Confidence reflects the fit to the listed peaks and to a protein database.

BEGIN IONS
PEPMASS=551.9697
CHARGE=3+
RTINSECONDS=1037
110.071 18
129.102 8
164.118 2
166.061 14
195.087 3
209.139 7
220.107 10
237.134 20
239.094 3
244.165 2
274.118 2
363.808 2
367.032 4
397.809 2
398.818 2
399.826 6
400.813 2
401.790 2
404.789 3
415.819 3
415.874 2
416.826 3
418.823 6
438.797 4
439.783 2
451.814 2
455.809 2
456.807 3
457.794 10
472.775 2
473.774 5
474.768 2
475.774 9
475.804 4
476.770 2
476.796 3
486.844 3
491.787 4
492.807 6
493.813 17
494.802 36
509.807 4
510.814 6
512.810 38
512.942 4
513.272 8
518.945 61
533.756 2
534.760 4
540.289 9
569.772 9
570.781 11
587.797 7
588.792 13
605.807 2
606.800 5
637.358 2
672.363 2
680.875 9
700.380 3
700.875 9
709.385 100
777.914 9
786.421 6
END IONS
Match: VHGSFLARPSRKNQG
P(correct): 90%
Modified residues: none
Elemental formula: C71H116N26O20
Theoretical neutral mass: 1652.8859 Da
Explained intensity: 44%
Cleavages seen: 5 of 14
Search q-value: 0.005
Organism: Homo sapiens
Observed mass: 1652.887 Da
Explained peaks: 709.385 [y13^2] | 518.945 [y14^3] | 237.134 [b2] | 110.071 [immonium H] | 680.875 [y12^2] | 777.914 [y14^2] | 700.875 [y13-NH3^2] | 209.139 [a2] | 786.421 [y7] | 700.380 [y13-H2O^2] | 637.358 [y11^2] | 672.363 [y12-NH3^2]

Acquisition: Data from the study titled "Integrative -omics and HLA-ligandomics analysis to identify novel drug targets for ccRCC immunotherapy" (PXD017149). Organism: Homo sapiens. The sample: material: tumor tissue; clinical group: clear cell renal cell carcinoma; extract: HLA class II peptides (Tü39 and L243 immunoprecipitation). The samples were not digested with a protease. Spectra were recorded on LTQ Orbitrap using HCD fragmentation.